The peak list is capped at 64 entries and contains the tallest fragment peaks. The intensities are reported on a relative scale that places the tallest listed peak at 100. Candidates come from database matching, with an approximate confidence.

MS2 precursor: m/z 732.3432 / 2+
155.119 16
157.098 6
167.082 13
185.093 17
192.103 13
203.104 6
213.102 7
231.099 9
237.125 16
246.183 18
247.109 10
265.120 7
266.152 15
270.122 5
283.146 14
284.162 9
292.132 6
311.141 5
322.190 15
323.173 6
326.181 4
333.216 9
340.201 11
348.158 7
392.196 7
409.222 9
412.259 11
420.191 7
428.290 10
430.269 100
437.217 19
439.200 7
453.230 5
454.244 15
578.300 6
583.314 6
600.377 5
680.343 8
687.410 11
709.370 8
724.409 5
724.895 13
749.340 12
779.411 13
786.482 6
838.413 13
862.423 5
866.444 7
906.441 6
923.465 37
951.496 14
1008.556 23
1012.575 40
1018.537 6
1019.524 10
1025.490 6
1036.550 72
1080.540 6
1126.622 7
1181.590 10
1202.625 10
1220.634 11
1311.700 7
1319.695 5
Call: FYQYIHDQVGHG (confidence 0.85)
Chemical formula: C68H90N18O19
Calculated monoisotopic mass: 1462.6630 Da
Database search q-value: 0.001
Protein match: Egg-specific protein (693022, Q17219)
Location: 377-388
Taxon: Bombyx mori
Stretches of unproven order: F1-Y2, H6-V9, H11-G12
Explained peaks: 213.102: y(2) | 270.122: y(3) | 283.146: a(2) | 311.141: b(2) | 439.200: b(3) | 749.340: y(7) | 862.423: y(8) | 1025.490: y(9)

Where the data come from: The sample analysed here came from Bombyx mori. Conditions of this sample: material: whole animal; time: egg, freshly laid (white); stage: egg. Protein cleavage by trypsin. Instrument and fragmentation method: Orbitrap Exploris 480, HCD.